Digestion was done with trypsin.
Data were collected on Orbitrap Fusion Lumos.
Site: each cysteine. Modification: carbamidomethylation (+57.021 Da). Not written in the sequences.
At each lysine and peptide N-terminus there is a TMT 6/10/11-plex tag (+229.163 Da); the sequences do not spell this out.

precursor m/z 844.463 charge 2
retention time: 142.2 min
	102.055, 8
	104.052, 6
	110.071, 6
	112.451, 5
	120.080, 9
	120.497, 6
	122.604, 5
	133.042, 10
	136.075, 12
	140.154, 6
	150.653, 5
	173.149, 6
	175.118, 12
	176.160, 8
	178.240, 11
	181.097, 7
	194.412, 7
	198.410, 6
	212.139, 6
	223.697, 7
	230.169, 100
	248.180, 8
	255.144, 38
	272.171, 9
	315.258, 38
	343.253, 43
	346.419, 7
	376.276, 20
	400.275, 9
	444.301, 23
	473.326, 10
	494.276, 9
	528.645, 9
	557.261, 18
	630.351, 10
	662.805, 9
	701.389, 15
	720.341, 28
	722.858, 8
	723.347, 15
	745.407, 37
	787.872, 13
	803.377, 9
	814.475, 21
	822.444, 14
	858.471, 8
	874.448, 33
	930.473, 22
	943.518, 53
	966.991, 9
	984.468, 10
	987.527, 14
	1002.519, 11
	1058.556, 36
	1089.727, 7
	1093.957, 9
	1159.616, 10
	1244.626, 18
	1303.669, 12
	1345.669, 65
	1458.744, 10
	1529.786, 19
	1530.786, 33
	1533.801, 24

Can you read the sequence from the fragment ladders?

Neutral precursor mass: 1686.911 Da, from m/z 844.463 at charge 2+.

y series, C-terminal residue first, counted from water plus a proton (19.018):
y1 175.118: +156.100 = R
y2 272.171: +97.053 = P
y ion 630.351: +358.180 = an unread stretch
y ion 701.389: +71.038 = A
y ion 814.475: +113.086 = L/I
y ion 943.518: +129.043 = E
y ion 1244.626: +301.108 = a gap (could be D + W, in either order)
y ion 1345.669: +101.043 = T
End of the y ladder to MH+: 342.25 = L/I with the terminal +229.16

For the b series, read from the N-terminus and start from a proton (1.007):
b1 343.253: +342.246 = L/I with the terminal +229.16
b2 444.301: +101.048 = T
b4 745.407: +301.106 = a gap (could be D + W, in either order)
b5 874.448: +129.041 = E
b6 987.527: +113.079 = L/I
b8 1159.616: +172.089 = a gap (could be A + T, in either order)
b10 1303.669: +144.053 = a gap (could be G + S, in either order)
How far from the last b ion to MH+ minus water? 366.24 = an unread stretch

The complement of y 630.351 lies 101.04 from b 1159.616: T
The complement of y 272.171 lies 113.09 from b 1303.669: L/I

Reading, N- to C-terminus: LT<301.106>ELAT<144.053>LPR (unresolved stretches are given as masses). Leu and Ile weigh the same, so both are written L.

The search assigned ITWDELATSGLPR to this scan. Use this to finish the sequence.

301.106 Da is WD, whose residues add up to 301.106.
144.053 Da is SG, whose residues add up to 144.053.
The whole peptide comes to 1686.914 Da, against 1686.911 measured.

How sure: 0.99
Peak labels:
mz,ion
102.06,immonium E
175.12,y1
230.17,intact tag
255.14,y2-NH3
272.17,y2
315.26,a1
343.25,b1
444.30,b2
630.35,y6
701.39,y7
745.41,b4
814.48,y8
874.45,b5
943.52,y9
987.53,b6
1159.62,b8
1244.63,y11
1303.67,b10
1345.67,y12